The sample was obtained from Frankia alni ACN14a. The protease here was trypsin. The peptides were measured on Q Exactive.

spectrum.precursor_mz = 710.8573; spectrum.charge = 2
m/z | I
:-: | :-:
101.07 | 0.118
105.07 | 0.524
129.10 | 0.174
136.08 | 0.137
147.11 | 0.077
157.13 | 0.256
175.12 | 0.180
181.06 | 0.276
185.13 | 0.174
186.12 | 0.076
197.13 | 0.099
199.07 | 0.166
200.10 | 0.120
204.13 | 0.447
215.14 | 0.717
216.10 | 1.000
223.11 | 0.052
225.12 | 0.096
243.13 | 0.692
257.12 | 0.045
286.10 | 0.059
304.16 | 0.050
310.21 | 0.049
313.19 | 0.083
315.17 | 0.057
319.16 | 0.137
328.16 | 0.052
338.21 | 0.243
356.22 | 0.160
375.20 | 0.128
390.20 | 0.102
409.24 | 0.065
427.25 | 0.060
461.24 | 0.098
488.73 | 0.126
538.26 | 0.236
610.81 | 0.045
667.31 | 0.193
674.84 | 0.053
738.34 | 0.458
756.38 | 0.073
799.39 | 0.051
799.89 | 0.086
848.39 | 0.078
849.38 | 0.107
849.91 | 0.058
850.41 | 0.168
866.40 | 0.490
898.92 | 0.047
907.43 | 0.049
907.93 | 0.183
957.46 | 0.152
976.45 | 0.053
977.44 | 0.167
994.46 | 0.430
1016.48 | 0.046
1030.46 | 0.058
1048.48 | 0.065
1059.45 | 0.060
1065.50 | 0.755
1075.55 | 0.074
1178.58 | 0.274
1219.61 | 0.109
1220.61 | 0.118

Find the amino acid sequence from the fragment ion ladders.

The precursor's neutral mass is 1419.700 Da, given m/z 710.8573 and charge 2+.

y ladder from the C-terminus, baseline water + proton = 19.018:
y1 175.12: +156.10 = R
y2 304.16: +129.04 = E
y3 375.20: +71.04 = A
y4 538.26: +163.06 = Y
y5 667.31: +129.05 = E
y6 738.34: +71.03 = A
y7 866.40: +128.06 = Q
y8 994.46: +128.06 = Q
y9 1065.50: +71.04 = A
y10 1178.58: +113.08 = L/I
From: last y ion; to: whole peptide (MH+); difference: 242.13 = possibly E + L/I, or K + N (order not shown)

Series: b; read from: N-terminus; start: a proton (1.007):
b2 243.13: +242.12 = possibly E + L/I, or K + N (order not shown)
b3 356.22: +113.09 = L/I
b4 427.25: +71.03 = A

Result: [242.12]LAQQAEYAER, incomplete where a mass is shown. L is written for L/I.

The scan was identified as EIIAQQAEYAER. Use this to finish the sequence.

EI weighs 242.127, for the gap of 242.12.
The peptide's calculated mass is 1419.699 Da.

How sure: 99%
Fragment ions: imm Q = 101.07; imm Y = 136.08; int. IA-CO = 157.13; y1 = 175.12; int. IA = 185.13; int. AQ = 200.10; a2 = 215.14; b2-H2O = 225.12; b2 = 243.13; int. QQ = 257.12; y2 = 304.16; int. IAQ = 313.19; int. AQQ = 328.16; b3-H2O = 338.21; b3 = 356.22; y3 = 375.20; b4-H2O = 409.24; b4 = 427.25; y8-H2O++ = 488.73; y4 = 538.26; y5 = 667.31; y6 = 738.34; y7-H2O = 848.39; y7-NH3 = 849.38; y7 = 866.40; y8-H2O = 976.45; y8-NH3 = 977.44; y8 = 994.46; y9-NH3 = 1048.48; y9 = 1065.50; y10 = 1178.58
Probable co-eluting peptide: SQVDTSYQGSPDRFVAADGK, charge 3, m/z 710.00; its peaks: y1 = 147.11; y2 = 204.13; b2 = 216.10; b3 = 315.17; y3 = 319.16; y4 = 390.20; y5 = 461.24; y10 = 1075.55; y12 = 1219.61